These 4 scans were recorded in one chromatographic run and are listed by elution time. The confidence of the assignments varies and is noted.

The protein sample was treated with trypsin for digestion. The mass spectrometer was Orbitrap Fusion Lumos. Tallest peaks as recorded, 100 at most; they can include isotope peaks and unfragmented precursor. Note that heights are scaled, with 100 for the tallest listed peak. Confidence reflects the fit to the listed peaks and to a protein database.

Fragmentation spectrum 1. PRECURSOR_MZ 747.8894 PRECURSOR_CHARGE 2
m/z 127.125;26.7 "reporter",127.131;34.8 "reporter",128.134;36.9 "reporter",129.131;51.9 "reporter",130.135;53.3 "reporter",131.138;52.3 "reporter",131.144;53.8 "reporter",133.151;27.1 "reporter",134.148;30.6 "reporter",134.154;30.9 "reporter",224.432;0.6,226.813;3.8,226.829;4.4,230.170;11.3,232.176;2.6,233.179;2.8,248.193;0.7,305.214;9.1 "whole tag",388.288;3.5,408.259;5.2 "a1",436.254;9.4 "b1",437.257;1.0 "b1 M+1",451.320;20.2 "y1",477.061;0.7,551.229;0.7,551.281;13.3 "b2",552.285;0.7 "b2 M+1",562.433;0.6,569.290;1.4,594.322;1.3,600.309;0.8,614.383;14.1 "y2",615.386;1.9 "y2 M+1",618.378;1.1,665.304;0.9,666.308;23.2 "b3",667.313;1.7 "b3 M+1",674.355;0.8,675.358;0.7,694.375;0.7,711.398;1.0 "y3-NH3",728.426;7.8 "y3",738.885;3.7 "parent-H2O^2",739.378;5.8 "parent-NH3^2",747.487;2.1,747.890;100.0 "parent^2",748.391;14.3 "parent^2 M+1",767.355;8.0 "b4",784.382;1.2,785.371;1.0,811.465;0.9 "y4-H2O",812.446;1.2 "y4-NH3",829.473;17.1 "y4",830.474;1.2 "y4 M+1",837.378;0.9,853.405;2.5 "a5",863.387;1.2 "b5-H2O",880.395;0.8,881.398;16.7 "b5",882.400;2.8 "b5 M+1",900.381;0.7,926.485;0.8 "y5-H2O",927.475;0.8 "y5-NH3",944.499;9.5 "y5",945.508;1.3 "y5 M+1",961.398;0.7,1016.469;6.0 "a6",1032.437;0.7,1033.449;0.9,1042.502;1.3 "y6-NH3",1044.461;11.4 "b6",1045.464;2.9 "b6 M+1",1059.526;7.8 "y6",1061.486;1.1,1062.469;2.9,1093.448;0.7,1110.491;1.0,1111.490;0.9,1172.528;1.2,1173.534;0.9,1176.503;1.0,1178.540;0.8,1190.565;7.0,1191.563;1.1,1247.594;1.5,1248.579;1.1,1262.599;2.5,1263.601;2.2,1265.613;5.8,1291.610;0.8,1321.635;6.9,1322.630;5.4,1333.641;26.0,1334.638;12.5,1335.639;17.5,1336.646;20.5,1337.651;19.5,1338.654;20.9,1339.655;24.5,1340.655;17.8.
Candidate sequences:
  (+304.21)-MDDTNYK(+304.21)	0.99
Calculated mass: 1493.7681 Da
Mass error: -2.6 ppm
Intensity explained: 74%
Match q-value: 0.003
Protein: LPS biosynthesis protein WbpG (wbpG, Q6MME4)

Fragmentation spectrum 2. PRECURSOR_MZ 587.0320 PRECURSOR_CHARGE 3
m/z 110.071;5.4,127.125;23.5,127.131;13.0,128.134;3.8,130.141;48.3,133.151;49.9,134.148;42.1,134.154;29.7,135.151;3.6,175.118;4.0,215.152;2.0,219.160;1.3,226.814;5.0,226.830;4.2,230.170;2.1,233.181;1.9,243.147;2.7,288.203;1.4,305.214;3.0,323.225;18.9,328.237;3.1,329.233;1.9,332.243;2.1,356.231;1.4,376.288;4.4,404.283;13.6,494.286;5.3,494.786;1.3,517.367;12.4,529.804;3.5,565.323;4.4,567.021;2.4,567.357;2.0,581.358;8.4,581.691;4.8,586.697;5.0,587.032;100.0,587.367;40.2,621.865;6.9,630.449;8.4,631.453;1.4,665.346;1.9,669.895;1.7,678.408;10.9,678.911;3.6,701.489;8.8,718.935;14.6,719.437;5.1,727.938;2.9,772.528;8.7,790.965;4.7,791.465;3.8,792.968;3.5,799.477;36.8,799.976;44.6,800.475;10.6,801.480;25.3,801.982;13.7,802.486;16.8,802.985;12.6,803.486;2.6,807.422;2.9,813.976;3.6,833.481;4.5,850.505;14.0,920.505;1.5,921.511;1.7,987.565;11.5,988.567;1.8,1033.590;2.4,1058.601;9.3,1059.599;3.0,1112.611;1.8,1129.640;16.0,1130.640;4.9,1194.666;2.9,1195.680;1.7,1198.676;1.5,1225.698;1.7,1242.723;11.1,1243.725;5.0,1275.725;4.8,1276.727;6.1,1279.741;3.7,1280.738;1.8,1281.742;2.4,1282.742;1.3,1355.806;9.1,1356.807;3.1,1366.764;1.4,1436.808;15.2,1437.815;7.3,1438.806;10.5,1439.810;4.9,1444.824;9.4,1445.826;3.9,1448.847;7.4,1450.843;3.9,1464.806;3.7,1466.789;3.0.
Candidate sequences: unassigned

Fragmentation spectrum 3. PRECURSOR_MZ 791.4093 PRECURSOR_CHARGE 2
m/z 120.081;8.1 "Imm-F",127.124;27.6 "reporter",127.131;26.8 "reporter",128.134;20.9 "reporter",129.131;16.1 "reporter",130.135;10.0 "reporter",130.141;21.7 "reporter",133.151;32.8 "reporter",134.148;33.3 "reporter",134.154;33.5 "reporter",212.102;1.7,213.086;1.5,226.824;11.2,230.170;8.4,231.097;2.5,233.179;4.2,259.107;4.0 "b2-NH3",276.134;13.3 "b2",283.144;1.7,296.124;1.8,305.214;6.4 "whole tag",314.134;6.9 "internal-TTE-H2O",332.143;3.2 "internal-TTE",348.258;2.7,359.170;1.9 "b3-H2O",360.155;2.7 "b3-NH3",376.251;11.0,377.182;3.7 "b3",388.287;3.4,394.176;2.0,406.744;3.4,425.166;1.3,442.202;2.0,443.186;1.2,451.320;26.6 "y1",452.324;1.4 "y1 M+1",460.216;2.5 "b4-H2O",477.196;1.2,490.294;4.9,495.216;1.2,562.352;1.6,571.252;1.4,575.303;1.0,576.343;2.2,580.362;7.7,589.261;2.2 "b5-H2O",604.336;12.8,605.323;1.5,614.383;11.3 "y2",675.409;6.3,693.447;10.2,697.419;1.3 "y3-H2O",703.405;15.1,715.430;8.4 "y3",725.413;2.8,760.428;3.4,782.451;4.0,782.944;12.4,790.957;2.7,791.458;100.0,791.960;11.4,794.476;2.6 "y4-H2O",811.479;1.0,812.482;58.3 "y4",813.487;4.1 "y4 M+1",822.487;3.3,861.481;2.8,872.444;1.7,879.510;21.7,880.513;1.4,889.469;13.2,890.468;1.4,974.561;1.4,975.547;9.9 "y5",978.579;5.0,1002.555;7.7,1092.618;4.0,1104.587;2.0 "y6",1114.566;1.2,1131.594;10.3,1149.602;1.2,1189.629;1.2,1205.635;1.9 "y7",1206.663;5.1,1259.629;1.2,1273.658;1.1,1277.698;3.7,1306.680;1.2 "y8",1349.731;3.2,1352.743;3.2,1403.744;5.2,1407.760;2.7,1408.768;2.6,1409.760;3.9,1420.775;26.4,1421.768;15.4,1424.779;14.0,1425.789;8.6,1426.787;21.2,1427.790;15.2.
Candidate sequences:
  FQTTEYPTYK(+304.21)	0.99
Calculated mass: 1580.8047 Da
Mass error: -0.4 ppm
Intensity explained: 46%
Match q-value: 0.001

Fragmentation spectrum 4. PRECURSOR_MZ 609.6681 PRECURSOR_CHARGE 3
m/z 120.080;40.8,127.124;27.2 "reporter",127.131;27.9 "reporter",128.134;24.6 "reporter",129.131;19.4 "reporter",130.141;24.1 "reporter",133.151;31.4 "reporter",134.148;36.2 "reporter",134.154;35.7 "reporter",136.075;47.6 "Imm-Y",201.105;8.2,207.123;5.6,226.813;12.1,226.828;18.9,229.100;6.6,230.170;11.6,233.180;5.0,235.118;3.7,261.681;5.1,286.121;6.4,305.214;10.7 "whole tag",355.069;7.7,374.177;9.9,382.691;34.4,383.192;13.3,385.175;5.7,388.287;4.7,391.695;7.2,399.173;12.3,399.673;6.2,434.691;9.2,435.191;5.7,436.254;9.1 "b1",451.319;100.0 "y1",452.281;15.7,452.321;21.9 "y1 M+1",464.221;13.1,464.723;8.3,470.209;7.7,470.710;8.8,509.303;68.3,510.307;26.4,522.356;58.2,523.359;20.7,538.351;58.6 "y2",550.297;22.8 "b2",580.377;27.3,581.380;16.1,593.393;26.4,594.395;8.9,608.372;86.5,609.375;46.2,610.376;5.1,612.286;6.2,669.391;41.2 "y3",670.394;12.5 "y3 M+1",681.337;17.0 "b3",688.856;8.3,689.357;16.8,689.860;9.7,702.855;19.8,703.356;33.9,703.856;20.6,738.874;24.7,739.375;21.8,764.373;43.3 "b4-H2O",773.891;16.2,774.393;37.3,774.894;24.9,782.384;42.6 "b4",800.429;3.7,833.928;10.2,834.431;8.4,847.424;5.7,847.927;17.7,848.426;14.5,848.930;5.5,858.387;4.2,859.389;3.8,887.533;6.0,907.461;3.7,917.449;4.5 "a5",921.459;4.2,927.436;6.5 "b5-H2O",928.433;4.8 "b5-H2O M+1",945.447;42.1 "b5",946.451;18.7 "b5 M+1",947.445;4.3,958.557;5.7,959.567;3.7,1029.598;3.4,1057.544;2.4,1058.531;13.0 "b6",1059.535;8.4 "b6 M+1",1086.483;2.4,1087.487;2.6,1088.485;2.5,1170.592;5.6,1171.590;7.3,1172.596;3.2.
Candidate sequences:
  (+304.21)-MNMTYLVMSK(+304.21) at M+1	0.99
Calculated mass: 1824.9797 Da
Intensity explained: 42%
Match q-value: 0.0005
Protein: Glutamine--tRNA ligase (glnS, Q6MN89)